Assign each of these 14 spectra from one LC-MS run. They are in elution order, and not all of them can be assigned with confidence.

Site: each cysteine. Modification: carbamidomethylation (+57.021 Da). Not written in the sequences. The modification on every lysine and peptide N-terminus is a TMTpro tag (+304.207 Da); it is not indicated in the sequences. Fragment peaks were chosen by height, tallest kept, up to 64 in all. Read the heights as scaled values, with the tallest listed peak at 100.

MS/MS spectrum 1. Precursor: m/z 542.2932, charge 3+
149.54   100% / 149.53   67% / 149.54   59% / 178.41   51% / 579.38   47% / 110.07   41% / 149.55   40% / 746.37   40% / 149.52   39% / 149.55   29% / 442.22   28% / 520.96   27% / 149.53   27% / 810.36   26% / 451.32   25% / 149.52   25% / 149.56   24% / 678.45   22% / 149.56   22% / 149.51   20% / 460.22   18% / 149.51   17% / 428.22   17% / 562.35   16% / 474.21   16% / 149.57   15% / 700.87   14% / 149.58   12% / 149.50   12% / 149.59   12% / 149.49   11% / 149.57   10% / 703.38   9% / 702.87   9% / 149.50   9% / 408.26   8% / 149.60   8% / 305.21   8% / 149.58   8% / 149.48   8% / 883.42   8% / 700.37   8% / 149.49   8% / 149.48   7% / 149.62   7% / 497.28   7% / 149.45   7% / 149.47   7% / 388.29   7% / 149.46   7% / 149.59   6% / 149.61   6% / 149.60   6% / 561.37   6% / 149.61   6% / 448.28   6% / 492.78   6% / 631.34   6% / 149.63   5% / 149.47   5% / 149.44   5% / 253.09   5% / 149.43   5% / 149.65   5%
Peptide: M(+15.99)NEDHVQK, probability 0.99
Peaks accounted for:
579.38 → y2
110.07 → imm H
746.37 → b4-CH4SO
520.96 → parent-CH4SO^3
810.36 → b4
451.32 → y1
678.45 → y3
562.35 → y2-NH3
474.21 → b5^2
408.26 → y4^2
305.21 → cleaved tag
883.42 → b5-CH4SO
561.37 → y2-H2O
631.34 → b3-CH4SO

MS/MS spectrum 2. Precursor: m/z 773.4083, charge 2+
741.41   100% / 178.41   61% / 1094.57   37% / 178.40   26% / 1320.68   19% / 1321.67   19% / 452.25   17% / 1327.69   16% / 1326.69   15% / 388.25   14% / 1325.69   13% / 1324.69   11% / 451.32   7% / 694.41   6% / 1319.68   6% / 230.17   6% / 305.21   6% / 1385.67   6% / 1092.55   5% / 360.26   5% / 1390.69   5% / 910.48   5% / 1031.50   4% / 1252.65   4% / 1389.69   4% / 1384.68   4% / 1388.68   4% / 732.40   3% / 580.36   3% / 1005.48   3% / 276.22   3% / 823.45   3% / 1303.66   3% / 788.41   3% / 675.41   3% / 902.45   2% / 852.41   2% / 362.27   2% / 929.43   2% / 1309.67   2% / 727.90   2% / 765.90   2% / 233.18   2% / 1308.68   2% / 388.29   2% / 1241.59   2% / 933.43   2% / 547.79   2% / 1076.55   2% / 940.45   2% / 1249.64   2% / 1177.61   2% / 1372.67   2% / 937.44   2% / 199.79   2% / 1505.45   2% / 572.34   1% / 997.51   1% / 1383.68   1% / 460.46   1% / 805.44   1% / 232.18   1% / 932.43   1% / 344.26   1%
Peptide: M(+15.99)PSSENEK, probability 0.99
Peaks accounted for:
741.41 → parent-CH4SO^2
1094.57 → y7
452.25 → b1
451.32 → y1
694.41 → y3
305.21 → cleaved tag
910.48 → y5
1031.50 → b7-CH4SO
580.36 → y2
823.45 → y4
788.41 → b5-CH4SO
902.45 → b6-CH4SO
852.41 → b5
547.79 → y7^2
1076.55 → y7-H2O
572.34 → b3-CH4SO
997.51 → y6
805.44 → y4-H2O

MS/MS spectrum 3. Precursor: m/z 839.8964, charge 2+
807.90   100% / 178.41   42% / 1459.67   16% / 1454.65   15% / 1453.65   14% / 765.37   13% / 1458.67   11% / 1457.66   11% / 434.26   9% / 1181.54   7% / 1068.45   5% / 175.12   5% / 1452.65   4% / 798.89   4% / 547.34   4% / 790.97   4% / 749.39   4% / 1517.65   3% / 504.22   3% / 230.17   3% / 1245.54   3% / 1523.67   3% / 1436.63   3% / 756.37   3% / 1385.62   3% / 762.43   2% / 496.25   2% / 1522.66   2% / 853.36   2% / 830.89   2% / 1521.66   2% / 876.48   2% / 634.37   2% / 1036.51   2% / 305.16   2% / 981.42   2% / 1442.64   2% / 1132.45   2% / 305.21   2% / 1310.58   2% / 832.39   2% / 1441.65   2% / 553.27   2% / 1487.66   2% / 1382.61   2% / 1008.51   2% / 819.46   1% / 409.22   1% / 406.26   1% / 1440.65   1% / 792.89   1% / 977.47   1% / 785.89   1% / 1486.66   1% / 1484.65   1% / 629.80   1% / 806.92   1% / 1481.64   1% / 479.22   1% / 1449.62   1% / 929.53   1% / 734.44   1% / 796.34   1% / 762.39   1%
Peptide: ELSQGGCM(+15.99)SSFR, probability 0.90
Peaks accounted for:
807.90 → parent-CH4SO^2
434.26 → b1
1181.54 → y11-CH4SO
1068.45 → y10-CH4SO
175.12 → y1
547.34 → b2
1245.54 → y11
762.43 → b4
496.25 → y4
853.36 → y8-CH4SO
830.89 → parent-H2O^2
876.48 → b6
634.37 → b3
1036.51 → b7
305.16 → y2-NH3
981.42 → y9-CH4SO
1132.45 → y10
305.21 → cleaved tag
1487.66 → b11-H2O isotope
1008.51 → a7
819.46 → b5
409.22 → y3
406.26 → a1
1486.66 → b11-H2O
479.22 → y4-NH3
734.44 → a4
796.34 → y7-CH4SO

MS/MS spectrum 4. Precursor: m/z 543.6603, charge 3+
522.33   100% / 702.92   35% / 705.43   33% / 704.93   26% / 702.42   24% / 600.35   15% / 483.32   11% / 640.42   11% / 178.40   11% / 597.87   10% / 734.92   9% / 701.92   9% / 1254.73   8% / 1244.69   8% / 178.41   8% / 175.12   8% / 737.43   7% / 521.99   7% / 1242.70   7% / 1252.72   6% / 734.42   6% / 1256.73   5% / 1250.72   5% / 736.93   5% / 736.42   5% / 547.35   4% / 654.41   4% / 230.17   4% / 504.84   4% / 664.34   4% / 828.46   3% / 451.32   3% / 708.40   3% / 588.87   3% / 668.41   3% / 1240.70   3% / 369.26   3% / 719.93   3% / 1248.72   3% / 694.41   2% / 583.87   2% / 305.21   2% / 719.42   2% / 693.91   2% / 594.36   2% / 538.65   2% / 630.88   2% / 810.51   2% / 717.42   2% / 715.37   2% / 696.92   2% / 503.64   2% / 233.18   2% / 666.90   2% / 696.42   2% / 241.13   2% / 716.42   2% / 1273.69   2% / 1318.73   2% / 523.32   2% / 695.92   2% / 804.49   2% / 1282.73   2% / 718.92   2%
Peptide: KLDQTIM(+15.99)R, probability 0.90
Peaks accounted for:
522.33 → parent-CH4SO^3
600.35 → y5-CH4SO
483.32 → b3^2
597.87 → b5^2
175.12 → y1
547.35 → b4^2
654.41 → b6^2
664.34 → y5
828.46 → y7-CH4SO
588.87 → b5-H2O^2
369.26 → b1^2
719.93 → b7-NH3^2 isotope
305.21 → cleaved tag
719.42 → b7-NH3^2
715.37 → y6-CH4SO
718.92 → b7-H2O^2

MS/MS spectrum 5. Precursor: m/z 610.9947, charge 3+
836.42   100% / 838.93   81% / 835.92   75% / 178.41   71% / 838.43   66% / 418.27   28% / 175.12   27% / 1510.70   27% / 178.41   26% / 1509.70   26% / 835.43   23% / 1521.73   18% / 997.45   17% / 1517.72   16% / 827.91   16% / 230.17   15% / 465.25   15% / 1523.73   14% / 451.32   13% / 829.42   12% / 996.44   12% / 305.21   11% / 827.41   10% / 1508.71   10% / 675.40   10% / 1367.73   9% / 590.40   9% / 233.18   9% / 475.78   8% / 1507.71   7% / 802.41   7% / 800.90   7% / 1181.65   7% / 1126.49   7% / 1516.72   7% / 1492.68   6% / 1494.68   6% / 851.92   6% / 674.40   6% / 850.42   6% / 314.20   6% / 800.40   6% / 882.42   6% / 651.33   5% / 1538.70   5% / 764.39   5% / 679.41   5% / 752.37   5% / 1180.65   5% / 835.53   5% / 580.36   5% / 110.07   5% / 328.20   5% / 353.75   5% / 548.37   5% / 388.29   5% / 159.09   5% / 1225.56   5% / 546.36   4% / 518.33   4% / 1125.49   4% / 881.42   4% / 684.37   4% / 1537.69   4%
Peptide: CWTEDEVKR, probability 0.90
Peaks accounted for:
418.27 → y4^2
175.12 → y1
465.25 → b1
996.44 → b5
305.21 → cleaved tag
590.40 → y2-NH3
475.78 → y5^2
1181.65 → y7 isotope
651.33 → b2
752.37 → b3
1180.65 → y7
835.53 → y4
353.75 → y3^2
159.09 → imm W
1125.49 → b6
881.42 → b4

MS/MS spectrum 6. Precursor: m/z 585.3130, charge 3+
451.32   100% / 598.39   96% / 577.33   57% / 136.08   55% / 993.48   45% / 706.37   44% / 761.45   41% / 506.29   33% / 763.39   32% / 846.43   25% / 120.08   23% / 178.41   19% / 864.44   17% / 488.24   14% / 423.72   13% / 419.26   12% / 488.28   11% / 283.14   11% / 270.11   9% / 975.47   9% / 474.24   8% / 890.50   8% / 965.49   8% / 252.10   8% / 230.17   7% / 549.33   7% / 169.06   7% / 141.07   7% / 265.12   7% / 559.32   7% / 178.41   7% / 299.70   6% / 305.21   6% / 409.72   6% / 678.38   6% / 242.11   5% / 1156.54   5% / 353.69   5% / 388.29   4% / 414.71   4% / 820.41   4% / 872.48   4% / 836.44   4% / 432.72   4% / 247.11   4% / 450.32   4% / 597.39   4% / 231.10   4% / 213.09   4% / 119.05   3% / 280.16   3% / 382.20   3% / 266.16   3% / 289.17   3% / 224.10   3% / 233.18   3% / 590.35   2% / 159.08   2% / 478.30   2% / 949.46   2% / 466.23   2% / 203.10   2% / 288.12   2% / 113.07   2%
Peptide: NSAEGTEYFK, probability 0.99
Peaks accounted for:
451.32 → y1
598.39 → y2
577.33 → b3
136.08 → imm Y
993.48 → b7
706.37 → b4
761.45 → y3
506.29 → b2
763.39 → b5
846.43 → b6-H2O
120.08 → imm F
864.44 → b6
419.26 → b1
488.28 → b2-H2O
270.11 → int SAE-H2O
975.47 → b7-H2O
890.50 → y4
965.49 → a7
549.33 → a3
141.07 → int SA-H2O
559.32 → b3-H2O
299.70 → y2^2
305.21 → cleaved tag
678.38 → a4
1156.54 → b8
872.48 → y4-H2O
836.44 → a6
231.10 → int TE
213.09 → int TE-H2O
159.08 → int SA
478.30 → a2
203.10 → int TE-CO
288.12 → int SAE

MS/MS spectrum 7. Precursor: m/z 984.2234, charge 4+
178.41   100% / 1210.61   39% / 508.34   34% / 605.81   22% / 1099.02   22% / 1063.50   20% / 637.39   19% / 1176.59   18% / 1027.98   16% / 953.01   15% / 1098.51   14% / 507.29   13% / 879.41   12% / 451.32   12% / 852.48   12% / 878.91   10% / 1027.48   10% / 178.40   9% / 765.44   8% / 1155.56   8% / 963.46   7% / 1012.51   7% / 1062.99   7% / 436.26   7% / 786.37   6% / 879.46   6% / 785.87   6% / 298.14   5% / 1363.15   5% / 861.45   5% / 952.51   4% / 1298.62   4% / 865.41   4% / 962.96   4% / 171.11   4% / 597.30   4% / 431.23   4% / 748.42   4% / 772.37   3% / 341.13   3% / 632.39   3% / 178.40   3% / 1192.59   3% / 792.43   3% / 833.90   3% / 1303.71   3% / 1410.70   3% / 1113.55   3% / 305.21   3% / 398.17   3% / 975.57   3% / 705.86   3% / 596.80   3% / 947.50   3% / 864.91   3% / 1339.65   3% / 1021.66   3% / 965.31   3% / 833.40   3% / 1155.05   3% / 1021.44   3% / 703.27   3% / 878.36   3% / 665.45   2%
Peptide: MAPTSSPAEPHCWPAEAALGTGAEPTCSQEGK, probability 0.99
Peaks accounted for:
1210.61 → y8
508.34 → y2
605.81 → y8^2
1099.02 → b18^2 isotope
637.39 → y3
1176.59 → b9
1027.98 → b16^2 isotope
1098.51 → b18^2
507.29 → b2
879.41 → b13^2 isotope
451.32 → y1
852.48 → y5
878.91 → b13^2
1027.48 → b16^2
765.44 → y4
963.46 → b15^2 isotope
1012.51 → y6
1062.99 → b17^2
436.26 → b1
786.37 → b12^2 isotope
879.46 → b6
785.87 → b12^2
298.14 → int PAE
861.45 → b6-H2O
962.96 → b15^2
171.11 → int LG
597.30 → y8-H2O^2 isotope
748.42 → y4-NH3
1192.59 → y8-H2O
792.43 → b5
1410.70 → b11
1113.55 → y7
305.21 → cleaved tag
705.86 → b11^2
596.80 → y8-H2O^2
1339.65 → y9
1155.05 → b19^2
703.27 → int PTCSQE

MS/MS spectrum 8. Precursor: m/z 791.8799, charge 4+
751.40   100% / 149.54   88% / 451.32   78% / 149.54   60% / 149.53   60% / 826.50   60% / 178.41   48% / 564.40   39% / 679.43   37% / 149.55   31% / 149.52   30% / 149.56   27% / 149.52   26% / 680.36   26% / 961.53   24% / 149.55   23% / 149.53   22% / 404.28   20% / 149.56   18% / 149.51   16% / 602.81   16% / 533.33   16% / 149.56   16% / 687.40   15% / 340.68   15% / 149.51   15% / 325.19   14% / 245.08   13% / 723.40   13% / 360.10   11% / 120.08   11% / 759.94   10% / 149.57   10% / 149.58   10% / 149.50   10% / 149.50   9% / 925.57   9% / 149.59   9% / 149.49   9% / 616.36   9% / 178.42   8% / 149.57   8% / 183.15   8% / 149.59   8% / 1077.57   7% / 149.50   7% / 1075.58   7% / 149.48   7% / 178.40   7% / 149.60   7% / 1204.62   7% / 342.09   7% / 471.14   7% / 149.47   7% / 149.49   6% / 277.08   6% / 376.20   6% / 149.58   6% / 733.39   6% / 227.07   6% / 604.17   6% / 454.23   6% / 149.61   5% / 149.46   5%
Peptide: VEM(+15.99)APLNEEDDEDEDSTVFDIK, probability 0.99
Peaks accounted for:
751.40 → b4
451.32 → y1
826.50 → y4
564.40 → y2
679.43 → y3
680.36 → b3
961.53 → b6
404.28 → b1
533.33 → b2
687.40 → b4-CH4SO
325.19 → int PLN
723.40 → a4
360.10 → int EDD
120.08 → imm F
925.57 → y5
616.36 → b3-CH4SO
1075.58 → b7
1204.62 → b8
342.09 → int EDD-H2O
733.39 → b4-H2O
454.23 → int PLNE

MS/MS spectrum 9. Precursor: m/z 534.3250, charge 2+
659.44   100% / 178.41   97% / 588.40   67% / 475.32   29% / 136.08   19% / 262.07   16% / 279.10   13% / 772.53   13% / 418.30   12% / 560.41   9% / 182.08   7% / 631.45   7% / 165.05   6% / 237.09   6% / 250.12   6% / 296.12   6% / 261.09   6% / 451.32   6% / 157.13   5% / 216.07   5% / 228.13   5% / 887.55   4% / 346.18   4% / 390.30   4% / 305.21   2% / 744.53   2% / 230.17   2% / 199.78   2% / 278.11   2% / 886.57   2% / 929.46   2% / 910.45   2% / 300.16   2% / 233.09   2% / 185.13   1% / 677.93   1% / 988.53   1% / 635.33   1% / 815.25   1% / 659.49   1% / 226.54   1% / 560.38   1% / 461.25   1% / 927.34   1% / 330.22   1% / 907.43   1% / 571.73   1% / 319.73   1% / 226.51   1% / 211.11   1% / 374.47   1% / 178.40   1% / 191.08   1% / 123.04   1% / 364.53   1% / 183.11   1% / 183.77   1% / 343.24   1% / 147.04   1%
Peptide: IAVLANY, probability 0.50
Peaks accounted for:
588.40 → b3
136.08 → imm Y
279.10 → y2-NH3
772.53 → b5
418.30 → b1
560.41 → a3
182.08 → y1
296.12 → y2
390.30 → a1
305.21 → cleaved tag
744.53 → a5
278.11 → y2-H2O
886.57 → b6

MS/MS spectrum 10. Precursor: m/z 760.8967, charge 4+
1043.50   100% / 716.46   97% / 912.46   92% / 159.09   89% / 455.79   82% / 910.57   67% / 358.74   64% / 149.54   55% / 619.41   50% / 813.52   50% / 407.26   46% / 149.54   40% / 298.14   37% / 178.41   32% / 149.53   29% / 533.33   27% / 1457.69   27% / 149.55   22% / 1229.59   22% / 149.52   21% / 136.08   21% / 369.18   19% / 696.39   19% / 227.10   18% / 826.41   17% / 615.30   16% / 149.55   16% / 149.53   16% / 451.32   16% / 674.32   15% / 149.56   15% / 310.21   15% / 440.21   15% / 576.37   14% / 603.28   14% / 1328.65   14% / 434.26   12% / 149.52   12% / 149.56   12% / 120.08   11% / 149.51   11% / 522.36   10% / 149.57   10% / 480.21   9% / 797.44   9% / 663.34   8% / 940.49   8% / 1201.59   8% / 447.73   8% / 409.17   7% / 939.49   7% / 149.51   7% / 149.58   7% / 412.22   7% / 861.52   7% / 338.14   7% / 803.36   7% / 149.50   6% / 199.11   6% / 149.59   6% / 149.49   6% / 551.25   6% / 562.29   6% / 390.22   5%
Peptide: EVYTDMWVEPEAAAYAPPPPAK, probability 0.99
Peaks accounted for:
1043.50 → b6
716.46 → y4
912.46 → b5
159.09 → imm W
455.79 → y6^2
910.57 → y6
358.74 → y4^2
619.41 → y3
813.52 → y5
407.26 → y5^2
298.14 → int PEA
533.33 → b2
1457.69 → b9
1229.59 → b7
136.08 → imm Y
369.18 → int PEAA
696.39 → b3
227.10 → int EP
451.32 → y1
310.21 → y3^2
440.21 → int PEAAA
603.28 → int PEAAAY
1328.65 → b8
434.26 → b1
522.36 → y2
797.44 → b4
1201.59 → a7
199.11 → int EP-CO

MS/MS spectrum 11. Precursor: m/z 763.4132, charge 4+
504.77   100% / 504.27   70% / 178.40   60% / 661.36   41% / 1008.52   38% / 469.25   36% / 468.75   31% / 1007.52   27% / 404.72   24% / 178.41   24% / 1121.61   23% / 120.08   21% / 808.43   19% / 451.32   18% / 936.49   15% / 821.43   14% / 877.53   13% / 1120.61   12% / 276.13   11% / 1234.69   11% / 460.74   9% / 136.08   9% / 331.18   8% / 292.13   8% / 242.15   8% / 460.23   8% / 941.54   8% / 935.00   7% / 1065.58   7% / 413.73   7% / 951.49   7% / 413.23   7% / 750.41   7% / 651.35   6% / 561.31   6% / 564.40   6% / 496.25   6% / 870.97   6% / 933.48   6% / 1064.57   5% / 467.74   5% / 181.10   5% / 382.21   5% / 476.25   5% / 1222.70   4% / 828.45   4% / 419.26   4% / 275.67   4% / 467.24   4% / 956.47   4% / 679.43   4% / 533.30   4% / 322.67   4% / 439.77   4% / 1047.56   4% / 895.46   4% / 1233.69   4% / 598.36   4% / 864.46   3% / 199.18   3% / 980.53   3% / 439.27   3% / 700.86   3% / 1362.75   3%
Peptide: LESGHLPSM(+15.99)QQLVQILDNEM(+15.99)K, probability 0.90
Peaks accounted for:
451.32 → y1
821.43 → b12^2
941.54 → b6
935.00 → b14^2
870.97 → b13^2
828.45 → b5
956.47 → y5
598.36 → y2
700.86 → b10^2
Further peaks fit a co-eluting peptide: QSMVNSLPTFPTDIK/3 at m/z 762.76, with y2 564.40, b3 651.35, y3 679.43, b4 750.41, b5 864.46, y5 877.53, b6 951.49, b7 1064.57, y8 1222.70

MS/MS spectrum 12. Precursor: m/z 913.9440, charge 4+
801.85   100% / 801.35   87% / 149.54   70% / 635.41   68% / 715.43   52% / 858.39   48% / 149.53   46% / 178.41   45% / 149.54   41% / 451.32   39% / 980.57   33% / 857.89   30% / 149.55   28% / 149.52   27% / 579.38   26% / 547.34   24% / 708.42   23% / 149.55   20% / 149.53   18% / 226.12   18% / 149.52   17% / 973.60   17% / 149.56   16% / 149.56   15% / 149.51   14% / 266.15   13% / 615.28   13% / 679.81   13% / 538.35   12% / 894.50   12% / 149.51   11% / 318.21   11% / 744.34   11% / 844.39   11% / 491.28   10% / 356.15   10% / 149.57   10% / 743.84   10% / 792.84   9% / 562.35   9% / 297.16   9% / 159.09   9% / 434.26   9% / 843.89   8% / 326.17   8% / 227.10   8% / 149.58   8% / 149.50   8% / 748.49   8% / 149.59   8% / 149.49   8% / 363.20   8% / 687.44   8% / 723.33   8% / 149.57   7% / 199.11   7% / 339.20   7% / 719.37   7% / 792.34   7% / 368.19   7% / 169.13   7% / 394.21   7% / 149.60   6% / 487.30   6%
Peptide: ADLHDEEDEQDILLAQDLEDM(+15.99)WEQK, probability 0.90
Peaks accounted for:
801.85 → b11^2 isotope
801.35 → b11^2
858.39 → b12^2 isotope
451.32 → y1
857.89 → b12^2
579.38 → y2
708.42 → y3
615.28 → b8^2
679.81 → b9^2
894.50 → y4
744.34 → b10^2 isotope
491.28 → b2
743.84 → b10^2
792.84 → b11-NH3^2
562.35 → y2-NH3
159.09 → imm W
792.34 → b11-H2O^2

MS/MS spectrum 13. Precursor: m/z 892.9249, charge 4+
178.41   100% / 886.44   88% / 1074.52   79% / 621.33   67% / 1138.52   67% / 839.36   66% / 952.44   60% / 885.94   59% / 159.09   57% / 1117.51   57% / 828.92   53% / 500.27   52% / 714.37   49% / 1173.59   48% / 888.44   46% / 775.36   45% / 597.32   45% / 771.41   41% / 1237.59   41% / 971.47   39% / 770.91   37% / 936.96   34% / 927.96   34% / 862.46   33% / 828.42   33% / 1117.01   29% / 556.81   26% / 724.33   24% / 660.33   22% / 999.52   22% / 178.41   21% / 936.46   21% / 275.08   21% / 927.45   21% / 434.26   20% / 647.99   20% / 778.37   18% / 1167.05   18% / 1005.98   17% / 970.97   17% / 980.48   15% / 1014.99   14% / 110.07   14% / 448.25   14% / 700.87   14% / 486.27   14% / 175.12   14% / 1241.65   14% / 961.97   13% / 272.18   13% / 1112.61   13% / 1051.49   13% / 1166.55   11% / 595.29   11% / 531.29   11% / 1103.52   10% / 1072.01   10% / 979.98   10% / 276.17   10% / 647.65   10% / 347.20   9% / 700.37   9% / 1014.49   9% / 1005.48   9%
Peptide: EYPPAHIEWLDDTSCNVVWLDEM(+15.99)TATR, probability 0.99
Peaks accounted for:
886.44 → b12^2 isotope
1074.52 → y9-CH4SO
621.33 → b8^2
1138.52 → y9
839.36 → y7
952.44 → y8
885.94 → b12^2
159.09 → imm W
1117.51 → b16^2 isotope
828.92 → b11^2 isotope
500.27 → b6^2
714.37 → b9^2
1173.59 → y10-CH4SO
888.44 → y8-CH4SO
775.36 → y7-CH4SO
597.32 → b2
771.41 → b10^2 isotope
1237.59 → y10
971.47 → b14-H2O^2 isotope
770.91 → b10^2
936.96 → b13^2 isotope
927.96 → b13-H2O^2 isotope
862.46 → b5
828.42 → b11^2
1117.01 → b16^2
556.81 → b7^2
724.33 → y6
660.33 → y6-CH4SO
999.52 → b6
936.46 → b13^2
275.08 → int CN
927.45 → b13-H2O^2
434.26 → b1
1167.05 → b17^2 isotope
970.97 → b14-H2O^2
980.48 → b14^2 isotope
110.07 → imm H
448.25 → y4
175.12 → y1
1241.65 → b8
1112.61 → b7
1166.55 → b17^2
595.29 → y5
531.29 → y5-CH4SO
979.98 → b14^2
276.17 → y2
347.20 → y3

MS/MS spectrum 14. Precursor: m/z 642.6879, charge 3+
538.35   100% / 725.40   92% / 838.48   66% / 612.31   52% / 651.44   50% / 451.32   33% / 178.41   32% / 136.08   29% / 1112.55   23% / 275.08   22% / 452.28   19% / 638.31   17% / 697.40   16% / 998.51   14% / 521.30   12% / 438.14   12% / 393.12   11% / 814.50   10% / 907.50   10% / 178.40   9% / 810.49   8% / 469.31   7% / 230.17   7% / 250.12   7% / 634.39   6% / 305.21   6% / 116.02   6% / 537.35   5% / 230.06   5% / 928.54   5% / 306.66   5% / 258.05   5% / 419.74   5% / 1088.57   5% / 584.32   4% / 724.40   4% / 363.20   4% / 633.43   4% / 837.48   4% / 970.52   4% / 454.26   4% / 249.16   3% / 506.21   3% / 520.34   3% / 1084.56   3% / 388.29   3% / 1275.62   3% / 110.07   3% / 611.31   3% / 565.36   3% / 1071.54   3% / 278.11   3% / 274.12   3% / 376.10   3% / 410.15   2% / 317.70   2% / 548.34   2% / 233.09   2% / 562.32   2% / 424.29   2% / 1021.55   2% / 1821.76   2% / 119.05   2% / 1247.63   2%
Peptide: FCLICNYLSK, probability 0.99
Peaks accounted for:
538.35 → y2
725.40 → b3
838.48 → b4
612.31 → b2
651.44 → y3
451.32 → y1
136.08 → imm Y
1112.55 → b6
275.08 → int CN
452.28 → b1
697.40 → a3
998.51 → b5
438.14 → int CNY
814.50 → y4
810.49 → a4
250.12 → int NY-CO
305.21 → cleaved tag
928.54 → y5
1088.57 → y6
584.32 → a2
633.43 → y3-H2O
970.52 → a5
520.34 → y2-H2O
1084.56 → a6
1275.62 → b7
1071.54 → y6-NH3
278.11 → int NY
274.12 → int CL
424.29 → a1
1247.63 → a7

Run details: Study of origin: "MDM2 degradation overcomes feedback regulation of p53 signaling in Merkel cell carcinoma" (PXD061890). The sample comes from Homo sapiens. Enzymatic digestion was performed using trypsin. The fragmentation method was HCD, and the measurements were made on Orbitrap Fusion Lumos.